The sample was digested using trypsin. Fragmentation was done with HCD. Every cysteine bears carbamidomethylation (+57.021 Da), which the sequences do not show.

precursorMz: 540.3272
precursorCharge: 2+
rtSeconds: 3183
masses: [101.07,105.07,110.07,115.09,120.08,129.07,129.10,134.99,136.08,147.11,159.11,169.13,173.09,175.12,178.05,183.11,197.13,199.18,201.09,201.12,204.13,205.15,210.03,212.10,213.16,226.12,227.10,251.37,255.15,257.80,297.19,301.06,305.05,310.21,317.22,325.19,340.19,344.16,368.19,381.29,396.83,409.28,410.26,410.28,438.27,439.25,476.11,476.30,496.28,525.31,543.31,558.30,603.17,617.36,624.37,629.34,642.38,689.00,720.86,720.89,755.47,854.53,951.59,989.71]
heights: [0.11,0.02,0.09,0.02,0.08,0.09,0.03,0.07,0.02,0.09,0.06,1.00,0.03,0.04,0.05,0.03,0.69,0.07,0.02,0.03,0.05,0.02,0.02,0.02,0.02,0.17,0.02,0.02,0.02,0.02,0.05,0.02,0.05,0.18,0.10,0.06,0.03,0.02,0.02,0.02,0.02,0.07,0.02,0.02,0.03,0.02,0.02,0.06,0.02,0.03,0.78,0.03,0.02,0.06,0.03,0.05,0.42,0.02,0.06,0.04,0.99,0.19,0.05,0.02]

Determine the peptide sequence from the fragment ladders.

From precursor m/z 540.3272 and charge 2+, the neutral mass comes to 1078.640 Da.

From a start of water plus a proton (19.018), the y ions read from the C-terminal end:
y1 147.11: +128.09 = K
y2 204.13: +57.02 = G
y3 317.22: +113.09 = L/I
y5 543.31: +226.09 = a gap that fits E + P (order open)
y6 642.38: +99.07 = V
y7 755.47: +113.09 = L/I
y8 854.53: +99.06 = V
y9 951.59: +97.06 = P
Step from the last y ion to MH+: 128.06 = a gap that fits Q, or A + G (order open)

b-ion ladder, read starting at the N-terminus, from a single proton (1.007):
b 129.07: +128.06 = a gap that fits Q, or A + G (order open)
b 226.12: +97.05 = P
b 325.19: +99.07 = V
b 438.27: +113.08 = L/I

The steps fix <128.06>PVLV<226.09>LGK, where a mass stands for residues that they leave open. L stands for leucine or isoleucine, which have the same mass.

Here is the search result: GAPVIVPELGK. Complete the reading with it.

Gap 128.06 -> GA (128.059)
Gap 226.09 -> PE (226.095)
Whole peptide: calculated 1078.639 Da, measured 1078.640.

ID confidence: 99%
Fragment annotation: int. PV-CO 169.13 | y_7 755.47 | y_5 543.31 | int. PV 197.13 | y_6 642.38 | y_8 854.53 | int. PVI 310.21 | b_3 226.12 | a_2 101.07 | y_3 317.22 | y_1 147.11 | b_2 129.07 | int. PVIV 409.28 | y_9++ 476.30 | b_4 325.19 | a_4 297.19 | y_2 204.13 | y_9 951.59 | int. PEL 340.19 | b_5 438.27 | y_1-H2O 129.10 | y_6-H2O 624.37 | y_5-H2O 525.31 | int. PE 227.10 | int. IVPE 439.25 | a_5 410.28 | int. VI 213.16